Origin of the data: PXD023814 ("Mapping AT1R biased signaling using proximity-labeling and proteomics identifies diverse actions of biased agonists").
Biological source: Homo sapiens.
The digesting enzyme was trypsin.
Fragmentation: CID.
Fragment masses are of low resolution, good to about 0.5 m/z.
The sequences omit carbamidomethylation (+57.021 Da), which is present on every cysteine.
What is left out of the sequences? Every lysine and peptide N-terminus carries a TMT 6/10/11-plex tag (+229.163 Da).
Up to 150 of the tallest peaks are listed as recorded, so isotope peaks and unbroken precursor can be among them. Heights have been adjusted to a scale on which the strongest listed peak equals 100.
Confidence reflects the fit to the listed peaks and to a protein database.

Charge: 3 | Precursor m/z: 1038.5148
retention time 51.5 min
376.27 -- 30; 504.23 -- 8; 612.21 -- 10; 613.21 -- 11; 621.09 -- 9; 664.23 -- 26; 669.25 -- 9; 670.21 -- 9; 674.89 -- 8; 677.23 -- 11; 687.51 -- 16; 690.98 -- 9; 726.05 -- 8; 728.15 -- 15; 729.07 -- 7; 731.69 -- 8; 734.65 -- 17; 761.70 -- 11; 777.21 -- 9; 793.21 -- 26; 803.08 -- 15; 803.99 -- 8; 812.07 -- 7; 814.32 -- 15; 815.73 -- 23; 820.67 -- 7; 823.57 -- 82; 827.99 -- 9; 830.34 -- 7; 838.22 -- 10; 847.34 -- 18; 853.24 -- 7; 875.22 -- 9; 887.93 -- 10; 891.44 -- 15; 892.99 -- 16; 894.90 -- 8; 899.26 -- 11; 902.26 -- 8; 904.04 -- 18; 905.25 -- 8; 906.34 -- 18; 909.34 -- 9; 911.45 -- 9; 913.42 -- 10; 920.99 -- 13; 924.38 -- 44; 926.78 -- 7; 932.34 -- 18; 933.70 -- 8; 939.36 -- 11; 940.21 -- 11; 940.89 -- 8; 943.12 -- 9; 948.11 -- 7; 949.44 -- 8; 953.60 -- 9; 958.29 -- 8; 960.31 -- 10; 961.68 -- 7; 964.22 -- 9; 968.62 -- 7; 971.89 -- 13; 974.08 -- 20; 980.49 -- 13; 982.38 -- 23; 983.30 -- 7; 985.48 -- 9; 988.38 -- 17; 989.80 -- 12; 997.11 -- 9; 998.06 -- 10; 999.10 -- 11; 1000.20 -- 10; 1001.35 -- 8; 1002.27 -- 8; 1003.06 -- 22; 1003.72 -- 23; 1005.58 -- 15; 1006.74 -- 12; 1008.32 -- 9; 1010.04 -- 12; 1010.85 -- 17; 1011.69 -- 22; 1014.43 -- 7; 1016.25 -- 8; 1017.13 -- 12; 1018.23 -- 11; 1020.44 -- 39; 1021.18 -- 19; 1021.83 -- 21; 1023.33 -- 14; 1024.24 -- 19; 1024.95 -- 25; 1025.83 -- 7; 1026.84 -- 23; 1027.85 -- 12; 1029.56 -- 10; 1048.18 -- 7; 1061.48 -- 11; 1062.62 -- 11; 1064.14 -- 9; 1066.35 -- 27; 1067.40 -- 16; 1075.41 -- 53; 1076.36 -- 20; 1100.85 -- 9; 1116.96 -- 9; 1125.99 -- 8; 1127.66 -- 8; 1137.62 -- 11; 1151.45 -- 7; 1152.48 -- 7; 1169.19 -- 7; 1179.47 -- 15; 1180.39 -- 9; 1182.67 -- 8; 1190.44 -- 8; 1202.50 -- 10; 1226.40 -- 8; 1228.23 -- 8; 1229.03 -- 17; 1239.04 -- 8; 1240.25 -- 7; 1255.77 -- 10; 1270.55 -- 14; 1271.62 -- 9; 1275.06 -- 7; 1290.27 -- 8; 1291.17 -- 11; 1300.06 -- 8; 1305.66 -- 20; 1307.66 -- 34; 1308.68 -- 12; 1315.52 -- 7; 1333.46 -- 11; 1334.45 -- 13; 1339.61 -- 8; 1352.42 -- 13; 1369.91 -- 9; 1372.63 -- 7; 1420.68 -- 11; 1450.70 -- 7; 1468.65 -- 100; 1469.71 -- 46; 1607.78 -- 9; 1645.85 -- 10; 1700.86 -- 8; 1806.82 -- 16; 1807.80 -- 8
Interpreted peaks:
m/z 376.27: y1
m/z 504.23: y2
m/z 664.23: y3
m/z 793.21: y4
m/z 906.34: y5
m/z 1066.35: y6
m/z 1179.47: y7
m/z 1307.66: y8
m/z 1420.68: y9
m/z 1645.85: y12
m/z 823.57: y12^2+
m/z 1026.84: y15^2+
m/z 932.34: b6
m/z 1061.48: b7
m/z 1190.44: b8
m/z 1468.65: b10
m/z 812.07: b12^2+
m/z 847.34: b13^2+
m/z 1806.82: b14
m/z 904.04: b14^2+
m/z 1369.91: b21^2+
m/z 1450.70: b10-18
m/z 1305.66: b20^2+ or b9
m/z 1067.40: y6 isotope
m/z 1180.39: y7 isotope
m/z 1308.68: y8 isotope
m/z 1469.71: b10 isotope
m/z 1807.80: b14 isotope
Candidate: LSEMLEEEDYPGAIQLCLECQK, firm
Chemical formula: C128[13C]8H219N29[15N]2O45S3
Calculated mass: 3112.5173 Da
Precursor error: +1.7 ppm
Intensity explained: 31%
Bonds covered: 14 of 21
Species: Homo sapiens
Observed mass: 3112.523 Da